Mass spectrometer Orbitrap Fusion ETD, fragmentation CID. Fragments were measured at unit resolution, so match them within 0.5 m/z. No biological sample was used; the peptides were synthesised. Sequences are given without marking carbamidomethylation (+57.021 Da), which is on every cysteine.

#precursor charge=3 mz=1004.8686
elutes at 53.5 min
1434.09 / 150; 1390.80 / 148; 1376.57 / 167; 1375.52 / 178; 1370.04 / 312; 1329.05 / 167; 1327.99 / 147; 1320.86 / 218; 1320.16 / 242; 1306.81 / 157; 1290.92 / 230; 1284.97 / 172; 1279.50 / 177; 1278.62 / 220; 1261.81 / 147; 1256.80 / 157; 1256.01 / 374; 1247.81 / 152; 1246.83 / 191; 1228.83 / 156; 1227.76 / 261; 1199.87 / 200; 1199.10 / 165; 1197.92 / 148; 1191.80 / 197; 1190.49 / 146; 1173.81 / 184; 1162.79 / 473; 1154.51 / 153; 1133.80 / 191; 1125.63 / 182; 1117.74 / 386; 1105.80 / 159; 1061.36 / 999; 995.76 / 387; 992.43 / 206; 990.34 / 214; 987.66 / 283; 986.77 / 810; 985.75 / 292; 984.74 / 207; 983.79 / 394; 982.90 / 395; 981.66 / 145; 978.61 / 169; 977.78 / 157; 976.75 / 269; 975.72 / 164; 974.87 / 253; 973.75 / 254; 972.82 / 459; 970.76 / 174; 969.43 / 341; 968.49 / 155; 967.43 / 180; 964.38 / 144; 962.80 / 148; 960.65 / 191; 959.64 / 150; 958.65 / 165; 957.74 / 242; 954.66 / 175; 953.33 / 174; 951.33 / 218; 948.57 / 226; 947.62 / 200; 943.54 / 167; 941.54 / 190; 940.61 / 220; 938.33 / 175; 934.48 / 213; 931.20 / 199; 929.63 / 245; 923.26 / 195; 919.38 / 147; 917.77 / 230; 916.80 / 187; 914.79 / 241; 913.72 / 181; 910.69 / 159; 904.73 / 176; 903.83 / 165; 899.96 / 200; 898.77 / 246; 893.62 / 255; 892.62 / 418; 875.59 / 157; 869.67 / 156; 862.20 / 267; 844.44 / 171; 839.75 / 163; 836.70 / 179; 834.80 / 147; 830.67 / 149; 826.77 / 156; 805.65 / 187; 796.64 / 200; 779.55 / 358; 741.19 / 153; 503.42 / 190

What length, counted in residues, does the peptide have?
27 residues.

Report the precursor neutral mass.
Mass (neutral) 3011.584 Da, computed as (m/z − 1.00728) × 3.

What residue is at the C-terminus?
Lysine [K].

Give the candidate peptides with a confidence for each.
{"DLIISISHDNTSALELQGNVIYLEVQK": "firm, 99%"}

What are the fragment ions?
[(503.42, "y_4"), (741.19, "b_14^2+"), (779.55, "y_6"), (805.65, "b_15^2+"), (862.20, "b_16^2+"), (892.62, "y_7"), (893.62, "y_7 M+1"), (953.33, "y_17^2+"), (954.66, "b_18^2+"), (1061.36, "b_20^2+"), (1105.80, "y_9"), (1117.74, "b_21^2+"), (1162.79, "y_10"), (1256.01, "b_23^2+"), (1290.92, "y_11"), (1370.04, "b_25^2+"), (1434.09, "b_26^2+")]

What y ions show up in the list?
y4, y6, y7, y9, y10, y11 and y17.

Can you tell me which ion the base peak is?
m/z 1061.36 is assigned as b_20^2+, that is, the first 20 residues (DLIISISHDNTSALELQGNV), charge 2+.

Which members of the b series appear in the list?
b14, b15, b16, b18, b20, b21, b23, b25 and b26.

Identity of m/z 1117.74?
The annotation at m/z 1117.74 is b_21^2+, which stands for the first 21 residues (DLIISISHDNTSALELQGNVI), charge 2+.